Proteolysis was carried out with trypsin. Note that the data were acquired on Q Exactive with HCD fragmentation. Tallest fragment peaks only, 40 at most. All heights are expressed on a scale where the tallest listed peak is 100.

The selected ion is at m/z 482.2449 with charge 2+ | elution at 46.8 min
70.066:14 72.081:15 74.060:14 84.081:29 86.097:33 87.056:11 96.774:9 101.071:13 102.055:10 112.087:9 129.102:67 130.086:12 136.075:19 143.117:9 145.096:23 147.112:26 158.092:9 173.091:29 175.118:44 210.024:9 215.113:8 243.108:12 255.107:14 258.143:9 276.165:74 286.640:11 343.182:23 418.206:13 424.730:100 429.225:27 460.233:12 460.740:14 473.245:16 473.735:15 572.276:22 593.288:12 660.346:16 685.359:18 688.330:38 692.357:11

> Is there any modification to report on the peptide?
No modifications to list.

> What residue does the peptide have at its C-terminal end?
R = arginine.

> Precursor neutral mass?
The value is 962.475 Da, the product of (m/z − 1.00728) and 2.

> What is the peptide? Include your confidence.
- DRVTSETR (99%)

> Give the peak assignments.
72.081  immonium V
74.060  immonium T
102.055  immonium E
112.087  immonium R-NH3
158.092  y(1)-NH3
175.118  y(1)
255.107  b(2)-NH3
276.165  y(2)
424.730  y(7)²⁺
473.245  precursor-H2O²⁺
473.735  precursor-NH3²⁺
593.288  y(5)
688.330  b(6)
692.357  y(6)

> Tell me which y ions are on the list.
y1, y2, y5, y6 and y7.

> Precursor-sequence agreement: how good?
m/z calculated: 482.2463. Resulting error: -3.0 ppm.